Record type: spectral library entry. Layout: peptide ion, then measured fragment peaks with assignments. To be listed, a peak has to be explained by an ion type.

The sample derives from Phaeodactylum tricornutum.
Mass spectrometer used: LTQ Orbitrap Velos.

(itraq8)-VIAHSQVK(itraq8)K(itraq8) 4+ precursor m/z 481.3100
110.071 [788] <imm. H>
305.214 [96] <tag ion>
363.233 [314] <b4^2>
404.280 [423] <b1>
406.749 [164] <b5^2>
442.311 [299] <y2^2>
445.616 [358] <y6^3>
451.315 [242] <y1>
461.773 [109] <b6-H2O^2>
470.778 [103] <b6^2>
476.809 [663] <parent-H2O^4>
477.060 [602] <parent-NH3^4>
491.312 [81] <b8^3>
491.844 [272] <y3^2>
517.363 [360] <b2>
520.313 [68] <b7^2>
547.361 [126] <y4-NH3^2>
555.874 [277] <y4^2>
588.401 [833] <b3>
599.390 [999] <y5^2>
667.919 [213] <y6^2>
703.438 [84] <y7^2>
Reliability: 99%

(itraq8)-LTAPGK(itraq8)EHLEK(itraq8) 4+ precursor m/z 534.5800
110.071 [529] <imm. H>
305.214 [196] <tag ion>
415.754 [232] <y4^2>
418.296 [313] <b1>
451.316 [696] <y1>
481.622 [935] <b8^3>
501.335 [272] <b2-H2O>
515.978 [618] <y8^3>
519.317 [254] <b9^3>
530.076 [316] <parent-H2O^4>
530.325 [191] <parent-NH3^4>
562.325 [155] <b10^3>
562.667 [204] <b10^3 M+1>
573.339 [165] <y10^3>
580.359 [812] <y2>
588.879 [158] <b6^2>
590.380 [372] <b3>
653.401 [999] <b7^2>
693.444 [473] <y3>
721.929 [218] <b8^2>
724.936 [103] <y7^2>
773.462 [386] <y8^2>
Reliability: 99%

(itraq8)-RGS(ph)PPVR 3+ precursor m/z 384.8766
112.087 [31] <imm. R-NH3>
158.090 [68] <y1-NH3>
175.118 [271] <y1>
231.159 [156] <b1^2>
234.649 [30] <y4^2>
259.669 [187] <b2^2>
294.180 [872] <b3-H3PO4^2>
297.669 [27] <y6-H3PO4^2>
305.208 [29] <tag ion>
342.706 [228] <b4-H3PO4^2>
352.217 [999] <parent-H3PO4^3>
354.215 [42] <y3-NH3>
371.239 [169] <y3>
391.233 [45] <b5-H3PO4^2>
451.268 [55] <y4-NH3>
468.292 [619] <y4>
587.350 [44] <b3-H3PO4>
594.334 [60] <y6-H3PO4>
Reliability: 99%

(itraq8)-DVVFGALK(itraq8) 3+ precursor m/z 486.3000
177.102 [46] <int FG-CO>
205.097 [140] <int FG>
276.133 [150] <int FGA>
282.703 [128] <y2^2>
420.238 [209] <b1>
451.314 [940] <y1>
491.305 [68] <a2>
519.304 [681] <b2>
564.398 [482] <y2>
590.374 [52] <a3>
618.372 [999] <b3>
635.435 [150] <y3>
692.458 [515] <y4>
765.438 [112] <b4>
822.461 [420] <b5>
839.526 [216] <y5>
865.508 [44] <a6>
893.500 [360] <b6>
Reliability: 99%